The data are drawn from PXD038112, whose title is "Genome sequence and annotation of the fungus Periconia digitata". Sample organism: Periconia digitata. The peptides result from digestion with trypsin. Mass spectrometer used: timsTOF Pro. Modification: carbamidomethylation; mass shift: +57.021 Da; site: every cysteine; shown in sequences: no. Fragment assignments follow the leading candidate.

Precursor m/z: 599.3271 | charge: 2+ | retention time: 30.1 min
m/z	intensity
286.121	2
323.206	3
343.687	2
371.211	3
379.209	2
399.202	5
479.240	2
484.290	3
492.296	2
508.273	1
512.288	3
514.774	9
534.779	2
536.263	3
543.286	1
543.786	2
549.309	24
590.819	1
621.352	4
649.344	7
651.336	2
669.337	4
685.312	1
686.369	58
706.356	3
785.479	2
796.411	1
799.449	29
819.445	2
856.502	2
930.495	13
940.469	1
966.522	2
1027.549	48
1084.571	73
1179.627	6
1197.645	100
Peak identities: [(286.121, "int(GPM)"), (343.687, "y6 2+"), (371.211, "a4"), (379.209, "y3"), (399.202, "b4"), (479.240, "int(PMLH)"), (484.290, "a5"), (492.296, "y4"), (512.288, "b5"), (536.263, "int(PMLHG)"), (549.309, "y5"), (590.819, "parent-NH3 2+"), (621.352, "a6"), (649.344, "b6"), (669.337, "y6-NH3"), (686.369, "y6"), (706.356, "b7"), (799.449, "y7"), (819.445, "b8"), (930.495, "y8"), (966.522, "b9"), (1027.549, "y9"), (1084.571, "y10"), (1197.645, "parent")]
Rank 1: IGPMLHGLFGR [0.99]
Elemental formula: C55H88N16O12S; Theoretical neutral mass: 1196.6488 Da; Precursor error: -7.7 ppm; Matched intensity: 92%; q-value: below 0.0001; Protein match: Cytochrome c (PDIGIT_LOCUS12713, A0A9W4UR09); Protein positions: 81-91; Taxon: Periconia digitata; Precursor neutral mass: 1196.640 Da